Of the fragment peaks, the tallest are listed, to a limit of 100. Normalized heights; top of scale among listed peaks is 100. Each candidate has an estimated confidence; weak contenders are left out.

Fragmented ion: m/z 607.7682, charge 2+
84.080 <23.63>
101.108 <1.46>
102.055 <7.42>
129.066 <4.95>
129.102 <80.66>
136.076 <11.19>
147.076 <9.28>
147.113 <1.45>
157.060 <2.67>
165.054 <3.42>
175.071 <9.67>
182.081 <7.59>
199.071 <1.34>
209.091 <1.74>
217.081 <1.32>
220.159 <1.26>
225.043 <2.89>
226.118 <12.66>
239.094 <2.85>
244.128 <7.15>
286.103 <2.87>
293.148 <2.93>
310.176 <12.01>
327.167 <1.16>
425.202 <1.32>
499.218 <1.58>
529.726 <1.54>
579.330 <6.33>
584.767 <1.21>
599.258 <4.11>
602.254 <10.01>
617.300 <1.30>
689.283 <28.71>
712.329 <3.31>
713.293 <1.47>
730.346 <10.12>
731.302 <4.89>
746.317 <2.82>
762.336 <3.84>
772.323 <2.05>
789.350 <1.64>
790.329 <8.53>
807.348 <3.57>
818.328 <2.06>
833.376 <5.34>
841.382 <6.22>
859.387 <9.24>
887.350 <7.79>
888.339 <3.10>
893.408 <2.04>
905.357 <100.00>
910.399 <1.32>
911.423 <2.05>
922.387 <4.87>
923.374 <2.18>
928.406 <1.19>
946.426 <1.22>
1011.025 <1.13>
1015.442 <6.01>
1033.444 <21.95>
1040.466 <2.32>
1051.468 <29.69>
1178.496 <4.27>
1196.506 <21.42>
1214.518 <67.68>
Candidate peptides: {"SSEGRGDTDKY": 0.99}
Mods: none
Chemical formula: C48H75N15O22
Monoisotopic mass: 1213.5211 Da
Mass error: +0.6 ppm
Matched intensity: 59%
Order not shown by the fragments: G4-D7
Peak identities: 905.36 is b9+; 1214.52 is precursor+; 689.28 is b7+; 84.08 is immonium K-NH3; 1033.44 is b10+; 310.18 is y2+; 136.08 is immonium Y; 175.07 is b2+; 147.08 is a2+; 790.33 is b8+; 887.35 is b9-H2O+; 182.08 is y1+; 102.06 is immonium E; 244.13 is DK internal; 1015.44 is b10-H2O+; 599.26 is precursor-NH3++; 762.34 is a8+; 888.34 is b9-NH3+; 293.15 is y2-NH3+; 286.10 is b3-H2O+; 157.06 is b2-H2O+; 1040.47 is y9+; 772.32 is b8-H2O+; 911.42 is y8+; 893.41 is y8-H2O+; 499.22 is b5-H2O+; 101.11 is immonium K; 199.07 is SE-H2O internal; 425.20 is y3+; 217.08 is SE internal

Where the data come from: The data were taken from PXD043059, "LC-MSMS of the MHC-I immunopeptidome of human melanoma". This sample is of Homo sapiens origin. The experiment did not involve protease digestion of the sample. Mass spectrometer used: orbitrap.